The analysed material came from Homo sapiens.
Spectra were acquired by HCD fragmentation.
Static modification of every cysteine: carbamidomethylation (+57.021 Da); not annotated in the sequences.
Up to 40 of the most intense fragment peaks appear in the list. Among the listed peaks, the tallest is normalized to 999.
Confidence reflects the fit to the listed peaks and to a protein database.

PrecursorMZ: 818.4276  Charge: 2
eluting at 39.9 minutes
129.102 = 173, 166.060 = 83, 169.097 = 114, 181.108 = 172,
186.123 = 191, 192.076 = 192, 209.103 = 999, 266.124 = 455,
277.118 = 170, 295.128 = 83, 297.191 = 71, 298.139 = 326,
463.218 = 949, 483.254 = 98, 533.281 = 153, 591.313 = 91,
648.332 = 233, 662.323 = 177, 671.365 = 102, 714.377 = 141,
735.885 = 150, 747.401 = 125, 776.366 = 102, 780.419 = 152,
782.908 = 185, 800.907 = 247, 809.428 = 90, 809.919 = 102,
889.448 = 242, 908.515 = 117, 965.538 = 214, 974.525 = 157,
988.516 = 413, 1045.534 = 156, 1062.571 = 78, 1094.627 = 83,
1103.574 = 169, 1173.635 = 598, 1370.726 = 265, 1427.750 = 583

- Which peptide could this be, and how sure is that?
  AHGPGLEGGLVGKPAEF
Confidence: 99%

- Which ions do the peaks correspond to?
  169.097 [internal PA] | 181.108 [a2] | 186.123 [internal GK] | 209.103 [b2] | 266.124 [b3] | 277.118 [y2-H2O] | 295.128 [y2] | 297.191 [internal KPA] | 298.139 [internal PAE] | 463.218 [y4] | 533.281 [b6] | 591.313 [y5] | 648.332 [y6] | 662.323 [b7] | 671.365 [b15++] | 714.377 [y15++] | 735.885 [b16++] | 747.401 [y7] | 776.366 [b9] | 782.908 [y16++] | 809.428 [parent-H2O++] | 809.919 [parent-NH3++] | 889.448 [b10] | 974.525 [y10] | 988.516 [b11] | 1045.534 [b12] | 1103.574 [y11] | 1173.635 [b13] | 1370.726 [y14] | 1427.750 [y15]